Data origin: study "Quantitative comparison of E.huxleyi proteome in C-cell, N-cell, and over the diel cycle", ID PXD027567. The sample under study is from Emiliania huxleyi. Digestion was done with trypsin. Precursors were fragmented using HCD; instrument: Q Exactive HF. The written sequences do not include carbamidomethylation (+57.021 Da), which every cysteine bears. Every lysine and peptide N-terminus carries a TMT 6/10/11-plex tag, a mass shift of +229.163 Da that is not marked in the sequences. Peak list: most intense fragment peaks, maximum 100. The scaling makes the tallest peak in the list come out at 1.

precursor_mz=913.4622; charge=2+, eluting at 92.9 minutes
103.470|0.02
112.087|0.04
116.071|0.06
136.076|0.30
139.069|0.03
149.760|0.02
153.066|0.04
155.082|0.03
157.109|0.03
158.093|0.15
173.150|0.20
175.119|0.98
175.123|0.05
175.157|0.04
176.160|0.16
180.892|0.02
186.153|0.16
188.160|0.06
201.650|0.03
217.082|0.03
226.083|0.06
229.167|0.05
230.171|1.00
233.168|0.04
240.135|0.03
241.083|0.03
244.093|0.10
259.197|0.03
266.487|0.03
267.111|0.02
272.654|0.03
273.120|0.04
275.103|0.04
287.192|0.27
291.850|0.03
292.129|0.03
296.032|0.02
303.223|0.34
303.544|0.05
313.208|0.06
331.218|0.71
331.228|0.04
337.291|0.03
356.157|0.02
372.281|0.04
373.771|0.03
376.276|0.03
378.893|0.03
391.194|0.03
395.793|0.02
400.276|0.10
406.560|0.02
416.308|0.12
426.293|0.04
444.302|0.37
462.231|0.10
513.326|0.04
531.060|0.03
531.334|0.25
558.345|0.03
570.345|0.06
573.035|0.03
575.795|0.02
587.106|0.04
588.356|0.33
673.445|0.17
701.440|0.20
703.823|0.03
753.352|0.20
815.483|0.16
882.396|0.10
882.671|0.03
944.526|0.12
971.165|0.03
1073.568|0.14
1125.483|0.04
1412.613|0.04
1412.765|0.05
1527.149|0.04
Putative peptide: TLSGINEEYQATDR
Match confidence: 0.99
PTMs: only the fixed ones | Error: +2.3 ppm | From protein: Actin depolymerizing factor ADF/cofilin (ADF, R1D9G4)
Peak assignments:
| m/z | ion |
|---|---|
| 175.119 | y1 |
| 391.194 | y3 |
| 462.231 | y4 |
| 753.352 | y6 |
| 882.396 | y7 |
| 1125.483 | y9 |
| 331.218 | b1 |
| 444.302 | b2 |
| 531.334 | b3 |
| 588.356 | b4 |
| 701.440 | b5 |
| 815.483 | b6 |
| 944.526 | b7 |
| 1073.568 | b8 |
| 157.109 | y1-H2O |
| 158.093 | y1-NH3 |
| 273.120 | y2-NH3 |
| 426.293 | b2-H2O |
| 513.326 | b3-H2O |
| 570.345 | b4-H2O |
| 303.223 | a1 |
| 416.308 | a2 |
| 673.445 | a5 |
| 217.082 | TD internal |
| 226.083 | NE-H2O internal |
| 244.093 | NE internal |
| 292.129 | YQ internal |
| 112.087 | imm R-NH3 |
| 136.076 | imm Y |
| 230.171 | whole tag |